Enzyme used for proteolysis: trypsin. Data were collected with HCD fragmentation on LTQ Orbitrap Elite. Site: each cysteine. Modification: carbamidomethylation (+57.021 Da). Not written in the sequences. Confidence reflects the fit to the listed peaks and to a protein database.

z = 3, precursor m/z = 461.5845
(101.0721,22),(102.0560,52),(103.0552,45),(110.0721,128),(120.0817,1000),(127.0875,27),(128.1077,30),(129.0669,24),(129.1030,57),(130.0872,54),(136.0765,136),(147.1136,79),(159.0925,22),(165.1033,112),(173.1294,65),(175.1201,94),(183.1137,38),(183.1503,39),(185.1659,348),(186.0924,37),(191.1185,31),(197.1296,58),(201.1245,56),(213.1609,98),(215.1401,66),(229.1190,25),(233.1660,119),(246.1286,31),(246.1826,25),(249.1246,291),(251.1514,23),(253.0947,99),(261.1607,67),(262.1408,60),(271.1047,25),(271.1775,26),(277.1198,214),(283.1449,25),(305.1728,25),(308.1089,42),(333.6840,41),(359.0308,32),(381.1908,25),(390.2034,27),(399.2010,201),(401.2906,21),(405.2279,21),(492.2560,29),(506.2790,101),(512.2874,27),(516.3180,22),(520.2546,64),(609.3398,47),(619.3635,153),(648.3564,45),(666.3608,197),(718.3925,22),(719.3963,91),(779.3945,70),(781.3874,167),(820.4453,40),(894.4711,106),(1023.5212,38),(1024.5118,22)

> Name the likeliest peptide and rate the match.
#1 VLFEIDGPIHDK (99%)

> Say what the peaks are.
147.1136 = y1, 262.1408 = y2, 399.2010 = y3, 512.2874 = y4, 609.3398 = y5, 305.1728 = y5^2, 666.3608 = y6, 333.6840 = y6^2, 781.3874 = y7, 894.4711 = y8, 1023.5212 = y9, 213.1609 = b2, 129.1030 = y1-H2O, 130.0872 = y1-NH3, 381.1908 = y3-H2O, 648.3564 = y6-H2O, 185.1659 = a2, 201.1245 = internal ID-CO, 229.1190 = internal ID, 233.1660 = internal LF-CO, 249.1246 = internal FE-CO, 251.1514 = internal IH, 253.0947 = internal HD, 261.1607 = internal LF, 277.1198 = internal FE, 390.2034 = internal LFE, 405.2279 = internal GPIH, 102.0560 = imm(E), 110.0721 = imm(H), 120.0817 = imm(F)